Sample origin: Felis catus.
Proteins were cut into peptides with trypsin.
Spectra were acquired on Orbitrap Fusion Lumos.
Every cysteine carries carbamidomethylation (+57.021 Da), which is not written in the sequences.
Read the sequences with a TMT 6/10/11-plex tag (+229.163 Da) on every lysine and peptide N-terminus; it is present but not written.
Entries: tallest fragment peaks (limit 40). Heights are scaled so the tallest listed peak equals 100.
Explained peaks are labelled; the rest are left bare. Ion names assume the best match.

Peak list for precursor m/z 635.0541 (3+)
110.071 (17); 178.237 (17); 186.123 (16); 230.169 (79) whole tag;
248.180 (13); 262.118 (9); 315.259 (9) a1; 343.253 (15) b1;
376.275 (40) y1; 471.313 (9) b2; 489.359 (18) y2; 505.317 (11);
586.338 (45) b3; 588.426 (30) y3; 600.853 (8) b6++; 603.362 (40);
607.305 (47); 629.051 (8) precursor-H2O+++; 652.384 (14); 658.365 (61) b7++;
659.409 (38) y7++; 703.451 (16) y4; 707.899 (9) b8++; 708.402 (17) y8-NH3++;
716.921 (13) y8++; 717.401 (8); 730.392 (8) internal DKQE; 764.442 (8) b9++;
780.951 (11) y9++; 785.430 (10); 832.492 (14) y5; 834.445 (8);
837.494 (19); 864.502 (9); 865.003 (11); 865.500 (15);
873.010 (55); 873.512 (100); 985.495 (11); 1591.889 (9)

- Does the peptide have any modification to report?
  Nope.

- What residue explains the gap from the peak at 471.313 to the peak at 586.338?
  Difference 115.025, in line with aspartate (D) (residue mass 115.027).

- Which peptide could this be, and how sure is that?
  LQDKQEDVLK
Estimated probability: 99%

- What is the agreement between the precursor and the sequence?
  The theoretical value, m/z 635.0538, yields a relative error of +0.5 ppm.